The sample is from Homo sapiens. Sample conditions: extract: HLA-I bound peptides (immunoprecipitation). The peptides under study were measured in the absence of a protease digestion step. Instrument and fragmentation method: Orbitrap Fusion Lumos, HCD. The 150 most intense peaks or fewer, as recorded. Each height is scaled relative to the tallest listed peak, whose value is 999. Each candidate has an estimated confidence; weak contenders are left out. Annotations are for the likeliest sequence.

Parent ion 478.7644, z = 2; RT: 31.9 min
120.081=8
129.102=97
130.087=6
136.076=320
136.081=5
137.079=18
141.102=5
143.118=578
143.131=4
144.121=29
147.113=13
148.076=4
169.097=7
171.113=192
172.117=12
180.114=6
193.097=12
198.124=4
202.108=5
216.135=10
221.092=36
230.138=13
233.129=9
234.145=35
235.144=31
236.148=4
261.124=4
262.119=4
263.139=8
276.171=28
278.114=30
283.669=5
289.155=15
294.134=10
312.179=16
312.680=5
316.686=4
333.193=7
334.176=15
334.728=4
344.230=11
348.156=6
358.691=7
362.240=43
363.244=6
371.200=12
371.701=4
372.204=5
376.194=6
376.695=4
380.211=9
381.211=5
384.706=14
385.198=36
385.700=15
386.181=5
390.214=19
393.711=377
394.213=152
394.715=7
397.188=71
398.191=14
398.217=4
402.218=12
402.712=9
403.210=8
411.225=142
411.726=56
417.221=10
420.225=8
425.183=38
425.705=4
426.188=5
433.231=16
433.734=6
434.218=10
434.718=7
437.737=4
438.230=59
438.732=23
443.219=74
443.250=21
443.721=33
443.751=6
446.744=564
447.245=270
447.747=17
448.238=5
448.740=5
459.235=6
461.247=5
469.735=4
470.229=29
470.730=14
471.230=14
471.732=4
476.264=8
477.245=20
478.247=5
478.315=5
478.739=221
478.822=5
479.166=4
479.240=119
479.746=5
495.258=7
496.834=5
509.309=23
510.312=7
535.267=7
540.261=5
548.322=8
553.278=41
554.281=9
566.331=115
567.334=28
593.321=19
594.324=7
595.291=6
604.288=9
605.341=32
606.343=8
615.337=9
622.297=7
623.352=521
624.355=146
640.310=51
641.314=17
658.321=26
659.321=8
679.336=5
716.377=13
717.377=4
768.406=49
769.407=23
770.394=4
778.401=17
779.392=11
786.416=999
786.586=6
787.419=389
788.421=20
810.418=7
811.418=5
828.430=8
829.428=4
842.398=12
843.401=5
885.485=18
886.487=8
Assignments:
mz,ion
147.113,y1
234.145,y2
362.240,y3
509.309,y4
566.331,y5
283.669,y5++
623.352,y6
312.179,y6++
786.416,y7
393.711,y7++
885.485,y8
443.250,y8++
171.113,b2
334.176,b3
595.291,b6
810.418,b8
129.102,y1-H2O
130.087,y1-NH3
216.135,y2-H2O
344.230,y3-H2O
548.322,y5-H2O
605.341,y6-H2O
768.406,y7-H2O
384.706,y7-H2O++
385.198,y7-NH3++
143.118,a2
193.097,internal YG-CO
221.092,internal YG
235.144,internal VY-CO
262.119,internal GGF
263.139,internal VY
276.171,internal FK
278.114,internal YGG
333.193,internal GFK
390.214,internal GGFK
420.225,internal GFKS
425.183,internal YGGF
120.081,immonium F
136.076,immonium Y
137.079,immonium Y iso1
144.121,a2 iso1
172.117,b2 iso1
236.148,internal VY-CO iso1
312.680,y6++ iso1
363.244,y3 iso1
385.700,y7-NH3++ iso1
394.213,y7++ iso1
394.715,y7++ iso2
426.188,internal YGGF iso1
443.751,y8++ iso1
510.312,y4 iso1
567.334,y5 iso1
606.343,y6-H2O iso1
624.355,y6 iso1
769.407,y7-H2O iso1
787.419,y7 iso1
788.421,y7 iso2
811.418,b8 iso1
886.487,y8 iso1
Proposed peptide: AVYGGFKSK [near certain, 99%]
Elemental formula: C45H69N11O12; Calculated monoisotopic mass: 955.5127 Da; Error: +1.6 ppm; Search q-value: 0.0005; Protein match: All-trans-retinol dehydrogenase [NAD(+)] ADH1B (ADH1B, P00325); Protein positions: 318-326; Taxon: Homo sapiens; Order not shown by the fragments: none